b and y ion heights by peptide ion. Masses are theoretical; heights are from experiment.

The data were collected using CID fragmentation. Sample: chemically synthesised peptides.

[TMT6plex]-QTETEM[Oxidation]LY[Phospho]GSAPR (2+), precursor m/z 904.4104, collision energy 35
(272.172 0.25) (y2);
(343.209 0.14) (y3);
(358.229 0.47) (b1);
(430.241 0.07) (y4);
(459.276 0.23) (b2);
(487.262 0.31) (y5);
(560.231 0.14) (y9^2);
(588.319 0.72) (b3);
(610.755 0.02) (y10^2);
(675.276 0.04) (y11^2);
(689.367 0.33) (b4);
(730.292 0.27) (y6);
(818.409 1.00) (b5);
(843.376 0.30) (y7);
(965.445 0.19) (b6);
(990.411 0.45) (y8);
(1078.529 0.18) (b7);
(1119.454 0.10) (y9);
(1220.502 0.51) (y10);
(1321.558 0.20) (b8);
(1349.544 0.08) (y11);
(1378.580 0.08) (b9);
(1450.592 0.35) (y12);
(1465.612 0.06) (b10);
(1536.649 0.22) (b11);
(1633.702 0.10) (b12)

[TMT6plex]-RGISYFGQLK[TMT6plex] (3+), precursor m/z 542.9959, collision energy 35
(193.639 0.02) (b1^2);
(222.150 0.02) (b2^2);
(245.184 0.01) (y2^2);
(278.692 0.03) (b3^2);
(309.213 0.02) (y3^2);
(322.208 0.09) (b4^2);
(376.276 0.82) (y1);
(386.271 0.07) (b1);
(403.740 0.15) (b5^2);
(411.258 0.02) (y5^2);
(443.293 0.01) (b2);
(477.274 0.44) (b6^2);
(489.360 0.75) (y2);
(492.789 0.05) (y6^2);
(505.785 0.26) (b7^2);
(536.305 0.20) (y7^2);
(556.377 0.44) (b3);
(569.814 1.00) (b8^2);
(592.847 0.01) (y8^2);
(617.418 0.17) (y3);
(626.356 0.43) (b9^2);
(643.409 0.06) (b4);
(674.440 0.47) (y4);
(806.472 0.13) (b5);
(821.508 0.08) (y5);
(953.541 0.07) (b6);
(984.572 0.02) (y6);
(1010.562 0.06) (b7);
(1138.621 0.05) (b8);
(1251.705 0.01) (b9)

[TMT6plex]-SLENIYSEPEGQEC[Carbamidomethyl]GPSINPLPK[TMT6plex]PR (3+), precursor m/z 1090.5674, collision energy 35
(317.202 0.02) (b1);
(363.745 0.09) (y4^2);
(430.286 0.08) (b2);
(468.813 0.26) (y6^2);
(525.835 0.17) (y7^2);
(559.329 0.19) (b3);
(582.377 0.03) (y8^2);
(625.893 0.02) (y9^2);
(629.430 0.04) (y3);
(673.372 0.45) (b4);
(674.419 0.38) (y10^2);
(702.930 0.24) (y11^2);
(726.482 0.70) (y4);
(782.945 0.38) (y12^2);
(786.456 0.56) (b5);
(839.566 0.07) (y5);
(847.466 0.13) (y13^2);
(911.496 0.04) (y14^2);
(936.619 0.61) (y6);
(940.007 0.59) (y15^2);
(949.519 0.46) (b6);
(1004.528 0.02) (y16^2);
(1036.551 0.28) (b7);
(1050.662 0.67) (y7);
(1053.054 0.96) (y17^2);
(1117.575 0.02) (y18^2);
(1161.092 0.31) (y19^2);
(1163.746 0.08) (y8);
(1165.594 1.00) (b8);
(1242.623 0.32) (y20^2);
(1250.778 0.05) (y9);
(1262.647 0.02) (b9);
(1299.165 0.11) (y21^2);
(1347.831 0.24) (y10);
(1356.187 0.20) (y22^2);
(1391.689 0.25) (b10);
(1404.852 0.20) (y11);
(1420.708 0.08) (y23^2);
(1448.711 0.07) (b11);
(1477.250 0.08) (y24^2);
(1499.765 0.33) (b23^2);
(1548.292 0.14) (b24^2);
(1564.883 0.13) (y12);
(1576.769 0.09) (b12);
(1693.926 0.03) (y13);
(1705.812 0.13) (b13);
(1865.843 0.07) (b14);
(1879.006 0.03) (y15);
(1922.864 0.05) (b15)

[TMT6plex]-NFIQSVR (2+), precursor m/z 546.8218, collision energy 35
(175.119 0.47) (y1);
(245.143 0.02) (y4^2);
(274.187 0.09) (y2);
(344.213 0.52) (b1);
(361.219 0.13) (y3);
(489.278 0.20) (y4);
(491.282 0.79) (b2);
(602.362 0.34) (y5);
(604.366 1.00) (b3);
(732.424 0.91) (b4);
(749.430 0.56) (y6);
(819.456 0.82) (b5);
(918.525 0.42) (b6)

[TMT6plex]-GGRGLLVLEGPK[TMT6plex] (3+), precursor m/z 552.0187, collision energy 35
(237.168 0.13) (y2^2);
(250.661 0.04) (b3^2);
(265.679 0.04) (y3^2);
(279.172 0.03) (b4^2);
(335.714 0.02) (b5^2);
(344.213 0.02) (b2);
(376.276 0.23) (y1);
(386.742 0.02) (y5^2);
(392.256 0.18) (b6^2);
(441.790 0.29) (b7^2);
(473.328 0.38) (y2);
(498.332 0.47) (b8^2);
(500.314 0.03) (b3);
(530.350 0.93) (y3);
(562.853 1.00) (b9^2);
(591.364 0.50) (b10^2);
(639.890 0.03) (b11^2);
(655.922 0.01) (y10^2);
(659.393 0.32) (y4);
(670.420 0.02) (b5);
(684.432 0.03) (y11^2);
(772.477 0.20) (y5);
(783.504 0.04) (b6);
(871.545 0.05) (y6);
(882.572 0.11) (b7);
(995.656 0.06) (b8);
(1124.699 0.07) (b9);
(1154.735 0.02) (y9);
(1181.720 0.03) (b10)

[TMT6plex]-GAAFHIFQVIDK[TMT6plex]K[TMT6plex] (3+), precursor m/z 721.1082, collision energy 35
(287.192 0.04) (b1);
(357.200 0.47) (b5^2);
(358.229 0.10) (b2);
(367.270 1.00) (y2^2);
(376.276 0.20) (y1);
(413.742 0.30) (b6^2);
(424.784 0.05) (y3^2);
(429.266 0.14) (b3);
(481.326 0.11) (y4^2);
(487.276 0.21) (b7^2);
(530.860 0.10) (y5^2);
(551.306 0.55) (b8^2);
(576.334 0.63) (b4);
(594.889 0.07) (y6^2);
(600.840 0.25) (b9^2);
(657.382 0.06) (b10^2);
(668.424 0.54) (y7^2);
(713.393 0.18) (b5);
(714.896 0.04) (b11^2);
(733.534 0.37) (y2);
(793.495 0.19) (y9^2);
(826.477 0.22) (b6);
(848.561 0.29) (y3);
(867.029 0.09) (y10^2);
(893.524 0.28) (b12^2);
(902.548 0.20) (y11^2);
(938.066 0.04) (y12^2);
(961.645 0.34) (y4);
(973.546 0.10) (b7);
(1060.713 0.16) (y5);
(1101.604 0.07) (b8);
(1188.772 0.06) (y6);
(1200.673 0.07) (b9);
(1313.757 0.03) (b10);
(1335.840 0.10) (y7);
(1428.784 0.30) (b11);
(1448.924 0.02) (y8)

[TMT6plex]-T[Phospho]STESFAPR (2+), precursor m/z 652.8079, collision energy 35
(272.172 0.22) (y2);
(343.209 0.15) (y3);
(411.184 0.39) (b1);
(490.277 0.16) (y4);
(498.216 0.05) (b2);
(577.309 0.87) (y5);
(599.264 0.04) (b3);
(706.352 0.17) (y6);
(728.307 0.32) (b4);
(807.400 0.21) (y7);
(815.339 0.04) (b5);
(894.432 1.00) (y8);
(962.407 0.05) (b6);
(1033.444 0.51) (b7);
(1130.497 0.03) (b8)

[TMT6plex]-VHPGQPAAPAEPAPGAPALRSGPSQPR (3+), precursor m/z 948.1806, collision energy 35
(329.239 0.05) (b1);
(374.719 0.01) (b5^2);
(466.298 0.14) (b2);
(494.282 0.02) (b8^2);
(578.327 0.01) (b10^2);
(583.325 0.01) (y11^2);
(620.372 0.01) (b4);
(641.337 0.02) (y6);
(642.849 0.02) (b11^2);
(695.881 0.04) (y14^2);
(726.893 0.01) (b13^2);
(728.369 0.02) (y7);
(748.430 0.08) (b5);
(779.926 0.57) (y16^2);
(839.449 0.09) (b16^2);
(844.447 0.02) (y17^2);
(884.470 0.07) (y8);
(916.520 0.11) (b7);
(923.494 0.05) (b18^2);
(928.492 0.15) (y19^2);
(964.011 0.04) (y20^2);
(987.557 0.07) (b8);
(999.529 0.02) (y21^2);
(1048.056 0.37) (y22^2);
(1058.087 0.02) (b20^2);
(1101.603 0.01) (b21^2);
(1112.085 0.02) (y23^2);
(1140.596 0.16) (y24^2);
(1155.647 0.01) (b10);
(1189.122 1.00) (y25^2);
(1257.652 0.13) (y26^2);
(1284.690 0.16) (b11);
(1286.185 0.08) (b25^2);
(1334.712 0.03) (b26^2);
(1452.780 0.02) (b13);
(1558.845 0.03) (y16)